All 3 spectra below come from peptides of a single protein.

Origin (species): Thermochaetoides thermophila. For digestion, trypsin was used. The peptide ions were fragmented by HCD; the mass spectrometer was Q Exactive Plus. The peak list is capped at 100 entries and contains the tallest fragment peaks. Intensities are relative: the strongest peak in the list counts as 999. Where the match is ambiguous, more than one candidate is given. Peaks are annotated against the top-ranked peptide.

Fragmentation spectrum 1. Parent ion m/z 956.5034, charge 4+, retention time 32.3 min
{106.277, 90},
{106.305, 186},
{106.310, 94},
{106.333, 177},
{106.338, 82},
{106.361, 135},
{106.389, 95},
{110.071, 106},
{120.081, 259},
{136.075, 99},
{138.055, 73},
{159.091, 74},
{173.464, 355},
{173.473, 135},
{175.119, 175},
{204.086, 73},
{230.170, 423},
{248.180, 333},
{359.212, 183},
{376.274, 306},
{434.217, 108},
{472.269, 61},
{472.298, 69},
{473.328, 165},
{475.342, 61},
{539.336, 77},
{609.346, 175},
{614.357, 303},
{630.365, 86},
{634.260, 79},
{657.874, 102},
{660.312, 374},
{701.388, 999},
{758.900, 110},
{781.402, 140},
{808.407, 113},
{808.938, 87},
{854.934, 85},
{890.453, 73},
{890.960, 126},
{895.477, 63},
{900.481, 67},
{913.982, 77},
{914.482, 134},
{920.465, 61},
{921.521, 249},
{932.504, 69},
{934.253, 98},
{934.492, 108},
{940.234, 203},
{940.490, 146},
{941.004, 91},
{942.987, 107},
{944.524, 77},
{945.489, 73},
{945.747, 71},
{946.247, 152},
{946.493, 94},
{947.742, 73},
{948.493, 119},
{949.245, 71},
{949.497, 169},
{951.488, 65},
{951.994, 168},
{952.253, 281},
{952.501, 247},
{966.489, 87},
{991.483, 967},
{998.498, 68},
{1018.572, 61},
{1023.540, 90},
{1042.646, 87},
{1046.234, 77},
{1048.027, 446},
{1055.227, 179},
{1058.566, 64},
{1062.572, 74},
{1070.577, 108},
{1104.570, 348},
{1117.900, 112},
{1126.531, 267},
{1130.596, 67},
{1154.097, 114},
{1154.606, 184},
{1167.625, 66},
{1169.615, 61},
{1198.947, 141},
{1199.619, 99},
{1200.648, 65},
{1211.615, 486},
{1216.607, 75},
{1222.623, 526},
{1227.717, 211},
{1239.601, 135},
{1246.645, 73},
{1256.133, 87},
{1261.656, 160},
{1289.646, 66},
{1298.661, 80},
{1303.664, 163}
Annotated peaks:
y1 175.119
y3 434.217
y5 660.312
y8 1227.717
y8^2 614.357
y10^2 701.388
y11^2 758.900
y14^2 921.521
y21^2 1303.664
y28^3 1117.900
b1 359.212
b2 472.298
b4 630.365
b7 948.493
b9^2 609.346
b10^2 657.874
b12^2 781.402
b13^2 854.934
b14^2 890.453
b16^2 991.483
b17^2 1048.027
b18^2 1104.570
b19^2 1154.097
b20^2 1211.615
b22^2 1298.661
b25^3 1055.227
b27^3 1130.596
b9-17 1200.648
b22-18^2 1289.646
precursor-18^4 951.994
precursor-17^4 952.253
F immonium 120.081
cleaved tag 230.170
b14^2 iso1 890.960
precursor-17^4 iso1 952.501
b19^2 iso1 1154.606
Interpretation: [TMT6plex]-ELGTFGNLRPC[Carbamidomethyl]SFASDLLVN[Deamidated]SSPLK[TMT6plex]PEVC[Carbamidomethyl]R
Estimated confidence: confident

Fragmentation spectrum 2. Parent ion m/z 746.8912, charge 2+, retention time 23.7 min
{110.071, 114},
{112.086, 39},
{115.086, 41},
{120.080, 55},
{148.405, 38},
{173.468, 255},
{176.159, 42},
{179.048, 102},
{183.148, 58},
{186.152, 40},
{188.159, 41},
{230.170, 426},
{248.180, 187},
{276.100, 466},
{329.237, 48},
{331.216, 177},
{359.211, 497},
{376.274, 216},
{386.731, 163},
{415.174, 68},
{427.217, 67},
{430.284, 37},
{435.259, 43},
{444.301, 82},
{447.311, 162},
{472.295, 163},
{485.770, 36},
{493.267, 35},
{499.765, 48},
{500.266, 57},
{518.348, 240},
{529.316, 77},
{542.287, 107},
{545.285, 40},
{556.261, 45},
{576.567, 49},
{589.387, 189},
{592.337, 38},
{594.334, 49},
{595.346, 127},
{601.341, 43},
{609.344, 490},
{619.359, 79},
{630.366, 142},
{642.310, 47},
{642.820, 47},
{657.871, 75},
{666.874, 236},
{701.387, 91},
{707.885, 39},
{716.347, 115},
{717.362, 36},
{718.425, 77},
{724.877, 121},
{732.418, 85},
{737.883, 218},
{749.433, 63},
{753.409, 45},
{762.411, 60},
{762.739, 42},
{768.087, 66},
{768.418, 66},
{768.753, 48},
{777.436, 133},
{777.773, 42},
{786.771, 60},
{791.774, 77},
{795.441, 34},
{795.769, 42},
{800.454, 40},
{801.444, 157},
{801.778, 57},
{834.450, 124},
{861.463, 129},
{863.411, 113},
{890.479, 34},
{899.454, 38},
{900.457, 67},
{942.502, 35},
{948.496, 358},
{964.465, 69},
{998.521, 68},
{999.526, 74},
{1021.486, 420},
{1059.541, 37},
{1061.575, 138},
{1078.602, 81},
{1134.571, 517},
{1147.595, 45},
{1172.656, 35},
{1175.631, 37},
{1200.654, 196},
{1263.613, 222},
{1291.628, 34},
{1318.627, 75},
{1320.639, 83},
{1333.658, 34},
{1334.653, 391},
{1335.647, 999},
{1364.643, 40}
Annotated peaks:
y1 179.048
y2 276.100
y4 545.285
y6 716.347
y7 863.411
y8 964.465
y9 1021.486
y10 1134.571
b1 359.211
b2 472.295
b3 529.316
b4 630.366
b5 777.436
b6 834.450
b7 948.496
b8 1061.575
b9^2 609.344
b10^2 657.871
y3-17 415.174
b9-17 1200.654
a1 331.216
a2 444.301
a5 749.433
precursor-18^2 737.883
R-17 immonium 112.086
F immonium 120.080
cleaved tag 230.170
Interpretation: [TMT6plex]-ELGTFGNLRPC[Carbamidomethyl]
Estimated confidence: confident

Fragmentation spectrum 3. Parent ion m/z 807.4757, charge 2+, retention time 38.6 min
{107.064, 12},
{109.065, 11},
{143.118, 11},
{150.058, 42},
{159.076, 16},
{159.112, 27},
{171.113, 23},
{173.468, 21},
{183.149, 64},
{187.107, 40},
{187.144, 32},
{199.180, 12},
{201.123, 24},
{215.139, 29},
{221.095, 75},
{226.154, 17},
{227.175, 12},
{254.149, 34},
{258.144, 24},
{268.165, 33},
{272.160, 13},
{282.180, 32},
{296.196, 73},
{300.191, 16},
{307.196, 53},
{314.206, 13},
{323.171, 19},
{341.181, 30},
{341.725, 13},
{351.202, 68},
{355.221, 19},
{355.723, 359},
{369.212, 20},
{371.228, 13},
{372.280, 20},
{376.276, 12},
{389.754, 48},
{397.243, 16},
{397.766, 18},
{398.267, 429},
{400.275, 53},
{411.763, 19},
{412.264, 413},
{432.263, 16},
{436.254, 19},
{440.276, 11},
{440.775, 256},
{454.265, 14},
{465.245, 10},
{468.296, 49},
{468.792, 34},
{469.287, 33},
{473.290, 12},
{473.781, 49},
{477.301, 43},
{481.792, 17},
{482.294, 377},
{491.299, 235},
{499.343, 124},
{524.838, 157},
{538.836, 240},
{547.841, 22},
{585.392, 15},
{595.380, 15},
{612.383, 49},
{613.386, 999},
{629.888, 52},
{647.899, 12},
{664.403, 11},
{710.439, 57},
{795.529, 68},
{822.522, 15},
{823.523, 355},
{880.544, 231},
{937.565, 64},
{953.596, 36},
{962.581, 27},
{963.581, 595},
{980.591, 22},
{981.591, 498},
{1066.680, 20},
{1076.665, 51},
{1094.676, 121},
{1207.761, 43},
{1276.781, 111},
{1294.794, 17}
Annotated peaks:
y1 150.058
y2 221.095
b2 400.275
b3 499.343
b4 613.386
b5 710.439
b6 823.523
b7 880.544
b8 981.591
b9 1094.676
b10 1207.761
b11 1294.794
b4-18 595.380
b8-18 963.581
b9-18 1076.665
b11-18 1276.781
a2 372.280
a4 585.392
a6 795.529
a8 953.596
a9 1066.680
int IG-28 143.118
int GT 159.076
int SV-28 159.112
int IG 171.113
int SV 187.107
int TI-28 187.144
int IL-28 199.180
int LS 201.123
int TI 215.139
int IL 227.175
int IGT-18 254.149
int SVA 258.144
int PIG 268.165
int IGT 272.160
int LSV-18 282.180
int ILS-18 296.196
int LSV 300.191
int ILS 314.206
int PIGT 369.212
int LSVA 371.228
int PIGTI 482.294
Interpretation: [TMT6plex]-GIVNPIGTILSVAM
Estimated confidence: confident

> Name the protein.
3-isopropylmalate dehydrogenase (CTHT_0023800, G0S522, Chaetomium thermophilum).

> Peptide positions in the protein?
ELGTFGNLRPC (887-897), ELGTFGNLRPCSFASDLLVNSSPLKPEVCR (887-916), GIVNPIGTILSVAM (1087-1100).

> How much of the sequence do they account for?
They cover 44 of 1155 residues (4%).